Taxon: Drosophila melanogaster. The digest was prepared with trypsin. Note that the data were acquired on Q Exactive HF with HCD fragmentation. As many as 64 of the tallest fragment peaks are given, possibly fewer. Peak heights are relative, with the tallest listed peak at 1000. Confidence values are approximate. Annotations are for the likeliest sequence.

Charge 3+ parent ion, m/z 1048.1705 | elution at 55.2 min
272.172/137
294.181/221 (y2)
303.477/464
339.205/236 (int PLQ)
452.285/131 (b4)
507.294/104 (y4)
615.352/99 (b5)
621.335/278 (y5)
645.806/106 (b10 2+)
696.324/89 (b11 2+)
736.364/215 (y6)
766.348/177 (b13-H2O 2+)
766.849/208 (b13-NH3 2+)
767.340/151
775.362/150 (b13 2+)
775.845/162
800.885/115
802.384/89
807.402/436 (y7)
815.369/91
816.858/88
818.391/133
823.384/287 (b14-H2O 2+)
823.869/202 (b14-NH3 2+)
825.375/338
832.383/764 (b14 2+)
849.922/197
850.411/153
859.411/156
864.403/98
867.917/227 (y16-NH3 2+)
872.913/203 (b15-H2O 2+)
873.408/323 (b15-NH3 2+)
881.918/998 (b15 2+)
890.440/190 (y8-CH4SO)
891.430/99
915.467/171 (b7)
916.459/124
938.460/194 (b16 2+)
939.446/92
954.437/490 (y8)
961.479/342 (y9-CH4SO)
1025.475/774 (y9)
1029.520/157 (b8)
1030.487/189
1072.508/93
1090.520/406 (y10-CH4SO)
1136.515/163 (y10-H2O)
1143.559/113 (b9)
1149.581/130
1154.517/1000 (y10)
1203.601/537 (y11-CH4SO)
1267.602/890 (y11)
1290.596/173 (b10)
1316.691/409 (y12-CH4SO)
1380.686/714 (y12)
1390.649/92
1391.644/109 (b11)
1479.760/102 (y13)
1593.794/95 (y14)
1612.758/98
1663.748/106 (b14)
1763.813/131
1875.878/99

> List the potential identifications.
IPLQYYHNNM(ox)TGTNVLLEAM(ox)ADNNVFK
Confidence: 0.98

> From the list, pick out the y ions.
y2, y4, y5, y6, y7, y8, y9, y10, y11, y12, y13 and y14.

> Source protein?
UDP-glucose 4-epimerase (Gale, Q9W0P5), residues 101 to 127.

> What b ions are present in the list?
b4, b5, b7, b8, b9, b10, b11, b13, b14, b15 and b16.

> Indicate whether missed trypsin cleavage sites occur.
None were missed.